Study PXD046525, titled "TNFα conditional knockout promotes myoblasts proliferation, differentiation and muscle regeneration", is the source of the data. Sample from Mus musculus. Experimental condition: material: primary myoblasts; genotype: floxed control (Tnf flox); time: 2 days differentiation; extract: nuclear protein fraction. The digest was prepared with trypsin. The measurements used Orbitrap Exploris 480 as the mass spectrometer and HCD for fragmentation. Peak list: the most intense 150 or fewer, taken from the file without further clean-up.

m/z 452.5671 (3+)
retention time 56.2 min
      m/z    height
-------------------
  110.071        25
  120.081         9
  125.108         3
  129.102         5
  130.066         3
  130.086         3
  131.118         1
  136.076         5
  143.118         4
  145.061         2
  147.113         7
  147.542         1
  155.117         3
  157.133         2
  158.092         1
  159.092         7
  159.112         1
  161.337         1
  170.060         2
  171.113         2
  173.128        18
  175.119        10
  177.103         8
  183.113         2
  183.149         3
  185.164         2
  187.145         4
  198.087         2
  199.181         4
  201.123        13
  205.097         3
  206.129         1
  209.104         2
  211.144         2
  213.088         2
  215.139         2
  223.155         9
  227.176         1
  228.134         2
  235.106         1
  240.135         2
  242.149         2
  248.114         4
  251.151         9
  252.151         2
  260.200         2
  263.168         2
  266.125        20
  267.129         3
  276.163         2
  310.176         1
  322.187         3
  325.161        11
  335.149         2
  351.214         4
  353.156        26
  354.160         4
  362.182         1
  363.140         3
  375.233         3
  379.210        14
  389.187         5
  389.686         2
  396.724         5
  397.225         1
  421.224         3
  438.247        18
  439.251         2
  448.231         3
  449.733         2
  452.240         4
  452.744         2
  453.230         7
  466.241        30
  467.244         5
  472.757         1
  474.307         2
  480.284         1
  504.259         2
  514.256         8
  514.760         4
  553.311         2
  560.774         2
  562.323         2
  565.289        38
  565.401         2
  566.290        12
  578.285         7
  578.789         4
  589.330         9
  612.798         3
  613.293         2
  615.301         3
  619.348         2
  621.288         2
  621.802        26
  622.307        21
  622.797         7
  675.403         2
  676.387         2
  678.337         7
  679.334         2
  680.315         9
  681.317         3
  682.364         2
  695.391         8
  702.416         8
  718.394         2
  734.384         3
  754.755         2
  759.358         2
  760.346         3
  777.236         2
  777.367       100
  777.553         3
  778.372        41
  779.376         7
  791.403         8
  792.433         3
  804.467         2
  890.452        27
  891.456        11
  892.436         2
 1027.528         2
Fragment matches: 175.119 = y1 +R, 322.187 = y2 +F, 379.210 = y3 +G, 565.289 = y4 +W, 680.315 = y5 +D, 777.367 = y6 +P, 389.187 = y6 2+, 890.452 = y7 +L, 514.256 = y8 2+ +H, 578.285 = y10 2+ +GA, 621.802 = y11 2+ +S, 201.123 = b2 +LS, 466.241 = b5 +GAH, 791.403 = b8 +LPD, 158.092 = y1-NH3, 362.182 = y3-NH3, 759.358 = y6-H2O, 760.346 = y6-NH3, 612.798 = y11-H2O 2+, 183.113 = b2-H2O, 240.135 = b3-H2O, 448.231 = b5-H2O, 173.128 = a2, 438.247 = a5, 145.061 = SG internal, 177.103 = GF-CO internal, 183.149 = LP-CO internal, 205.097 = GF internal, 209.104 = AH internal, 211.144 = LP internal, 213.088 = PD internal, 223.155 = HL-CO internal, 251.151 = HL internal, 266.125 = GAH internal, 353.156 = SGAH internal, 110.071 = immonium H, 120.081 = immonium F, 159.092 = immonium W, 252.151 = HL internal 13C, 267.129 = GAH internal 13C, 354.160 = SGAH internal 13C, 389.686 = y6 2+ 13C, 439.251 = a5 13C, 467.244 = b5 13C, 514.760 = y8 2+ 13C, 566.290 = y4 13C, 578.789 = y10 2+ 13C, 622.307 = y11 2+ 13C, 681.317 = y5 13C, 778.372 = y6 13C, 779.376 = y6 13C2, 891.456 = y7 13C
Potential peptides:
1. LSGAHLPDWGFR: 99%
Mods: none; Chemical formula: C63H90N18O16; Calculated monoisotopic mass: 1354.6782 Da; Error: +0.9 ppm; Backbone bonds with an ion: 10 of 11; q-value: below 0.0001; Organism: Mus musculus